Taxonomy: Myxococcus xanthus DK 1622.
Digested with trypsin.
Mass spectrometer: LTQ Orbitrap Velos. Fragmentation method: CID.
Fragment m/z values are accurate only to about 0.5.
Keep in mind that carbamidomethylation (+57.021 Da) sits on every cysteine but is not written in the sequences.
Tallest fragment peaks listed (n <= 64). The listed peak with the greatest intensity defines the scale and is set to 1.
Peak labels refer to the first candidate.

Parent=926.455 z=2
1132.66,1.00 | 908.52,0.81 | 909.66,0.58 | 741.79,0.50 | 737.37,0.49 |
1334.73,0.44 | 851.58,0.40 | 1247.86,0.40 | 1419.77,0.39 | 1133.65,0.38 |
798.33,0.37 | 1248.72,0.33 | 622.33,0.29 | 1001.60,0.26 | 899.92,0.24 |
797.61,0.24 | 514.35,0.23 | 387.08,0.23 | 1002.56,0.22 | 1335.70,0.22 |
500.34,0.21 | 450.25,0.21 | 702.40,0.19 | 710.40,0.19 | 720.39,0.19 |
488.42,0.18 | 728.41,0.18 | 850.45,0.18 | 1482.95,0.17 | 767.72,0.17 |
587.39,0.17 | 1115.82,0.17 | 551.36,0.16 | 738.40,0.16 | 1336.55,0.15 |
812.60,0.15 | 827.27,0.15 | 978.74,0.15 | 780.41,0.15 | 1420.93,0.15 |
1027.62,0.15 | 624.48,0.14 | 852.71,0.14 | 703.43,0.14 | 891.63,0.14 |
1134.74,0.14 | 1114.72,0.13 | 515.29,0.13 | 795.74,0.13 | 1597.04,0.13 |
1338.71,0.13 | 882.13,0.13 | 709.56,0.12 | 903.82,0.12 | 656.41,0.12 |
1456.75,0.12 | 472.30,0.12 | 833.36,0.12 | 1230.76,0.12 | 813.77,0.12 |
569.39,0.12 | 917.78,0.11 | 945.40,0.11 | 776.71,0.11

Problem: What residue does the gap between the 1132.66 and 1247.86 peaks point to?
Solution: The spacing comes out at 115.20. That corresponds to aspartate (D), residue mass 115.03.

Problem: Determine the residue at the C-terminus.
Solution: R = arginine.

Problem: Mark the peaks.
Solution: {"y3 +FQR": 450.25, "y4 +T": 551.36, "y5 +A": 622.33, "y6 +D": 737.37, "y7 +L": 850.45, "y10 +PNA": 1132.66, "y11 +D": 1247.86, "y11++": 624.48, "y12 +S": 1334.73, "y14++ +FL": 798.33, "b6": 720.39, "b4-H2O": 500.34, "b5-H2O": 587.39, "b6-H2O": 702.40, "parent-H2O++": 917.78, "y6 isotope": 738.40, "y10 isotope": 1133.65, "y11 isotope": 1248.72, "y12 isotope": 1335.70}

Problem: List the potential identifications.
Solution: EQFLSDPNALDATFQR, probability 90%